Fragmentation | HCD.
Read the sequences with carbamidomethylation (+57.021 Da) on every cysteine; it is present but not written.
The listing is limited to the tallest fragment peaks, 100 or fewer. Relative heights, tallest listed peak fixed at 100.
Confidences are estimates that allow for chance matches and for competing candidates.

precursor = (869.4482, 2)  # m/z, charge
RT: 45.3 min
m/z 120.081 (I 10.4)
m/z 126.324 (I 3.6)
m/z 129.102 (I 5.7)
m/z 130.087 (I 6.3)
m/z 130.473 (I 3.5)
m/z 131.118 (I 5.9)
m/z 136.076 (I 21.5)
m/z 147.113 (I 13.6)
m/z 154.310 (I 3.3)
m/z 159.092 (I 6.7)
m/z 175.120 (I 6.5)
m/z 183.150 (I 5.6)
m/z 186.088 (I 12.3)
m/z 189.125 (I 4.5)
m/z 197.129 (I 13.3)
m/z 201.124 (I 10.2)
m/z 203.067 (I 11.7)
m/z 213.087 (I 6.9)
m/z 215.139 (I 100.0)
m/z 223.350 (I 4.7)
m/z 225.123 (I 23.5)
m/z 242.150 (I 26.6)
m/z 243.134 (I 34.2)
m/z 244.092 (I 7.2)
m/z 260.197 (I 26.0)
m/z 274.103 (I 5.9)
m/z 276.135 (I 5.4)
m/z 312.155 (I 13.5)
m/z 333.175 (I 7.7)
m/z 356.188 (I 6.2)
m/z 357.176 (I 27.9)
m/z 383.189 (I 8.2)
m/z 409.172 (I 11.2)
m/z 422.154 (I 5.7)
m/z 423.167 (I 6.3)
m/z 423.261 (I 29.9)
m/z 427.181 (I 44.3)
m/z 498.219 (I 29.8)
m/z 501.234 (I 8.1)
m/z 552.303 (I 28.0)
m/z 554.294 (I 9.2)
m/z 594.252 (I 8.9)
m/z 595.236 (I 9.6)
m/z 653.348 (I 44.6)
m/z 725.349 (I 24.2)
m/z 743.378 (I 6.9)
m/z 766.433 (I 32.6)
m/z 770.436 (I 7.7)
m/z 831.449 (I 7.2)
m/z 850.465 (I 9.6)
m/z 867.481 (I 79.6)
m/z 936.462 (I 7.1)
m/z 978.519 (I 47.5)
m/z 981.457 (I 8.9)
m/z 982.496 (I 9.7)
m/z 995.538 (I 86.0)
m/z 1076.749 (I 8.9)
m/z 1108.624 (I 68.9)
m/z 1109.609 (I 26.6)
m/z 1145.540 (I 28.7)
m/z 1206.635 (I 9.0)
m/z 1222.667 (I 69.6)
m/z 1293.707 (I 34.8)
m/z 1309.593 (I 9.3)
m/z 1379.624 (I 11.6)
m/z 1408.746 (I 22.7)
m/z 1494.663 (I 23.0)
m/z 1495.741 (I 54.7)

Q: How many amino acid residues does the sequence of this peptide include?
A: It has 15 residues.

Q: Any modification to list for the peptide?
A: No, nothing to report.

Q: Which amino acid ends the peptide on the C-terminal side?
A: Lysine (K)

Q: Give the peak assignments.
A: {"147.113": "y1 +K", "260.197": "y2 +L", "423.261": "y3 +Y", "552.303": "y4 +E", "653.348": "y5 +T", "766.433": "y6 +L", "867.481": "y7 +T", "995.538": "y8 +Q", "1108.624": "y9 +L", "1222.667": "y10 +N", "1293.707": "y11 +A", "243.134": "b2 +EL", "129.102": "y1-H2O", "130.087": "y1-NH3", "978.519": "y8-NH3", "225.123": "b2-H2O", "312.155": "b3-H2O", "427.181": "b4-H2O", "498.219": "b5-H2O", "725.349": "b7-H2O", "215.139": "a2", "186.088": "internal-AN", "201.124": "internal-LS", "203.067": "internal-SD", "242.150": "internal-LQ", "274.103": "internal-SDA", "136.076": "Y immonium"}

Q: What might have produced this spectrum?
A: ELSDANLQTLTEYLK (0.99)

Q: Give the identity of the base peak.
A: mz=215.139; ion=a2; description=the first 2 residues (EL), charge 1+, minus CO

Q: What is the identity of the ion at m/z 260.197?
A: m/z 260.197 represents y2, namely the last 2 residues (LK), charge 1+.

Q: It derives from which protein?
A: Exportin-2 (CSE1L, P55060), residues 2 to 16.